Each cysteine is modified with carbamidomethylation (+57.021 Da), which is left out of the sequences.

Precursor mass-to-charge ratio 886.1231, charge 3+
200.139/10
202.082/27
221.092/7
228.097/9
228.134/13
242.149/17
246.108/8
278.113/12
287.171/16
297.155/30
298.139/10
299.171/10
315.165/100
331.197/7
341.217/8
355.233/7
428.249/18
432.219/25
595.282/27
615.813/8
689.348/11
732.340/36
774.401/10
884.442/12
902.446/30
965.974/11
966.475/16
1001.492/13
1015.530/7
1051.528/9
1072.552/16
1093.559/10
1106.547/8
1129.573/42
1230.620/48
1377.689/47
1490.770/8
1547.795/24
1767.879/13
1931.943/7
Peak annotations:
internal QV-CO 200.139
b2 202.082
internal YG 221.092
internal QV 228.134
internal IQ 242.149
internal GYG 278.113
a3 287.171
b3-H2O 297.155
b3-NH3 298.139
internal QVA 299.171
b3 315.165
internal IQV 341.217
internal LIQ 355.233
b4 428.249
y4 432.219
y5 595.282
y12^2+ 615.813
y13^2+ 689.348
y6 732.340
y15^2+ 774.401
y17^2+ 884.442
y8 902.446
y18^2+ 965.974
y18^2+ iso1 966.475
y19^2+ 1001.492
y9 1015.530
y10 1072.552
y21-NH3^2+ 1106.547
y11 1129.573
y12 1230.620
y13 1377.689
y14 1490.770
y15 1547.795
y17 1767.879
Plausible peptides:
  NSLIQVAYGYGLFTGGLGIHYGAER (0.99)
Mods: none; Calculated mass: 2655.3445 Da; Precursor error: +1.1 ppm; Bonds covered: 17 of 24; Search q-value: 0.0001; Source protein: Phenylacetate-coenzyme A ligase (Cthe_0615, A3DD21); Protein's organism: Acetivibrio thermocellus; Neutral mass: 2655.347 Da

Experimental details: Experimental condition: organism: SEM1b microbial consortium (Ruminiclostridium thermocellum, Coprothermobacter proteolyticus, Methanothermobacter thermautotrophicus and others); material: cells from culture; medium: spruce cellulose medium; time: 18 h. The enzyme used for digestion was trypsin. Instrument: Q Exactive (fragmentation by HCD).